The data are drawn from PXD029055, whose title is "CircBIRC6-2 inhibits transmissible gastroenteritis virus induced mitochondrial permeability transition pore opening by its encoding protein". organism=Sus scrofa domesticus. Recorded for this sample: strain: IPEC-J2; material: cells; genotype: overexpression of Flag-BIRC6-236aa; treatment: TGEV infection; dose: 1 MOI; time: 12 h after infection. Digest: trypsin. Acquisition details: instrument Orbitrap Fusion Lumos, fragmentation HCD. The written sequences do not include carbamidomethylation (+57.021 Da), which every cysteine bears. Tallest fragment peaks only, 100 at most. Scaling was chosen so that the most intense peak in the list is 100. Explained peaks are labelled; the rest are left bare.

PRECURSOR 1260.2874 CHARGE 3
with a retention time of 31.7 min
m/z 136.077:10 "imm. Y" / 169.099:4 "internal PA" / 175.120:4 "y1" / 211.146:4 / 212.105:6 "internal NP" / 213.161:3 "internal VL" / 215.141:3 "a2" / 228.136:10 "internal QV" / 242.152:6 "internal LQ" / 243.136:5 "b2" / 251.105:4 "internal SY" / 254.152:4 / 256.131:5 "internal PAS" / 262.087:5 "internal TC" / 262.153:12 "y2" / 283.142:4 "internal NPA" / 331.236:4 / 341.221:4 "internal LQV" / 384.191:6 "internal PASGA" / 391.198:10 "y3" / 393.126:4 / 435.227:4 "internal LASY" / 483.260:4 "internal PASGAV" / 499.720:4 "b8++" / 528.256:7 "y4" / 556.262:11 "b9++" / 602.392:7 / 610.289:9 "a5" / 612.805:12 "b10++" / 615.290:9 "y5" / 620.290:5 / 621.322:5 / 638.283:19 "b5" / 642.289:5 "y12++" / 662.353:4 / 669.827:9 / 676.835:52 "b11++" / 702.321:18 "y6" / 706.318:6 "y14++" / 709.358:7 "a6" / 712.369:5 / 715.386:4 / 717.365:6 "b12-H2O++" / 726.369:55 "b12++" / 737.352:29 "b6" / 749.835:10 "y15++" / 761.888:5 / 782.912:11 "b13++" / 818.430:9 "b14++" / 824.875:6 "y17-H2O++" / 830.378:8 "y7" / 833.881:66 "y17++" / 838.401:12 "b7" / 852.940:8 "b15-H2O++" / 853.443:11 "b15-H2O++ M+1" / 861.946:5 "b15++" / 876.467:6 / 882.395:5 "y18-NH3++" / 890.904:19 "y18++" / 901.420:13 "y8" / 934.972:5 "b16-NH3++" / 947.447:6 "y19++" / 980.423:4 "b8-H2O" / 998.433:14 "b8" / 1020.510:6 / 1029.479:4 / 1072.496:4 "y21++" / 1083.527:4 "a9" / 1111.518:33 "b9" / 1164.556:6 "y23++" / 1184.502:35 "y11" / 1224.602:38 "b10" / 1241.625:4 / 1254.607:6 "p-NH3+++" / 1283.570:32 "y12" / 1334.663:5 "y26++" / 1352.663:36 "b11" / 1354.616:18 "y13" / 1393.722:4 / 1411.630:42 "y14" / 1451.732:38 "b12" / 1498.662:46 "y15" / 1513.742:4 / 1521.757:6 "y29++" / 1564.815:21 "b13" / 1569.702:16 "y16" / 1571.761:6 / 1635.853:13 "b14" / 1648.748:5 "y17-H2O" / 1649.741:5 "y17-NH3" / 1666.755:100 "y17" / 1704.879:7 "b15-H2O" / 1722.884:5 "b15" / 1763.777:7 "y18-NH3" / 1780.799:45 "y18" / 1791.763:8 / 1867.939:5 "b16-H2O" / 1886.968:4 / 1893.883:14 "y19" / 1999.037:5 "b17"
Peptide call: LEEEHVTCLLQVLASYINPASGAVN(-17.03)GEAQSSHESR - 0.70 / another sequence or form - 0.30
Precursor neutral mass: 3777.840 Da